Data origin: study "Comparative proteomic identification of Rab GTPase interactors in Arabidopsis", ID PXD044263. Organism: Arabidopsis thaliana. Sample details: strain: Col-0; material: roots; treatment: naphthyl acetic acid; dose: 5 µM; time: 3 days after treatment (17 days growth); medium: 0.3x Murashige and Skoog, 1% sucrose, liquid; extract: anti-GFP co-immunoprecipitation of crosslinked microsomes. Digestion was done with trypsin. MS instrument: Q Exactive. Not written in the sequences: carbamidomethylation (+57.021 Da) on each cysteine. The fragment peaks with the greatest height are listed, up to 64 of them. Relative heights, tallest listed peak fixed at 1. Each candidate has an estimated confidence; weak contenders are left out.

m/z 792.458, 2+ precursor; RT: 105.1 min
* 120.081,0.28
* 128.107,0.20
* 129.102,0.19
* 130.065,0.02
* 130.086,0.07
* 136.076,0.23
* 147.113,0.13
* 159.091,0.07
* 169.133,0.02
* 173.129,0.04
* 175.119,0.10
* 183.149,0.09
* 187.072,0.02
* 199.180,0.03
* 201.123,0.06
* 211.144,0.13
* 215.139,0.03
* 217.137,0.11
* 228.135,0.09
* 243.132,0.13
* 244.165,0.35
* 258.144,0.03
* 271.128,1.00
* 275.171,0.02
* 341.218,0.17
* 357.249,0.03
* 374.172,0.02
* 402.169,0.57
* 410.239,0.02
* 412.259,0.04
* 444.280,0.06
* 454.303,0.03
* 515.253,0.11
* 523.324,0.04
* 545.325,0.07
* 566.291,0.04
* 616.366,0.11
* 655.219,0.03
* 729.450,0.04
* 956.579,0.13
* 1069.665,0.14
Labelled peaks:
- y(1) +K, 147.11
- y(2) +P, 244.17
- y(3) +L, 357.25
- y(4) +S, 444.28
- y(5) +T, 545.33
- y(6) +A, 616.37
- y(7) +L, 729.45
- y(9) +NL, 956.58
- y(10) +I, 1069.67
- b(2) +[Acetyl]-LD, 271.13
- b(3) +M, 402.17
- b(4) +I, 515.25
- y(1)-18, 129.10
- y(1)-17, 130.09
- a(1), 128.11
- a(2), 243.13
- a(3), 374.17
- int. SL-28, 173.13
- int. LP-28, 183.15
- int. SL, 201.12
- int. LP, 211.14
- int. IN, 228.14
- int. IIN, 341.22
- int. IINL, 454.30
Sequence: [Acetyl]-LDMIINLLATSLPK
Match confidence: fairly confident
Monoisotopic mass: 1582.9004 Da
Matched intensity: 78%
Bonds covered: 11 of 13
Order not fixed by the main ion series: L1-D2, N6-L7